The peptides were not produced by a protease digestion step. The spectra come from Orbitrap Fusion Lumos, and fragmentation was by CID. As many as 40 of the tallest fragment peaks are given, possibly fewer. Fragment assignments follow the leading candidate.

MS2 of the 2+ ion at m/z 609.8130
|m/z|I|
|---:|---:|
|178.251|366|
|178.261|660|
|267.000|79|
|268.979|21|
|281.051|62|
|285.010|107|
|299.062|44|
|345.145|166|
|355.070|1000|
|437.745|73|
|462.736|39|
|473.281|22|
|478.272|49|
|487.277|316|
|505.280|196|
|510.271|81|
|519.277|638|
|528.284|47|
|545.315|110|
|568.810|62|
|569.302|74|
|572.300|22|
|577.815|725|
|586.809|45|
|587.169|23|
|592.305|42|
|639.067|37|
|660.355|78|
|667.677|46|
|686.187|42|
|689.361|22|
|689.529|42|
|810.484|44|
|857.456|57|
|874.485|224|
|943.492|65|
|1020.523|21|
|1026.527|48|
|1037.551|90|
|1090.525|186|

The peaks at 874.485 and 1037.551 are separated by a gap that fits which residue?
With a residue mass of 163.063, tyrosine (Y) matches the gap of 163.066.

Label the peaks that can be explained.
* 345.145 = y2
* 943.492 = y7
* 1090.525 = y8
* 660.355 = b5
* 874.485 = b7
* 437.745 = b7 2+
* 1037.551 = b8
* 519.277 = b8 2+
* 1026.527 = y8-CH4SO
* 810.484 = b7-CH4SO
* 857.456 = b7-NH3
* 1020.523 = b8-NH3
* 510.271 = b8-H2O 2+
* 577.815 = precursor-CH4SO 2+

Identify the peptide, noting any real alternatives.
KM[+15.9949]LRDTLYY
P(correct): 0.99
Other candidates: none close

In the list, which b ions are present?
b5, b7 and b8.

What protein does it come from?
Phosphatidylinositol 4-kinase alpha (PI4KA, P42356), residues 379 to 387.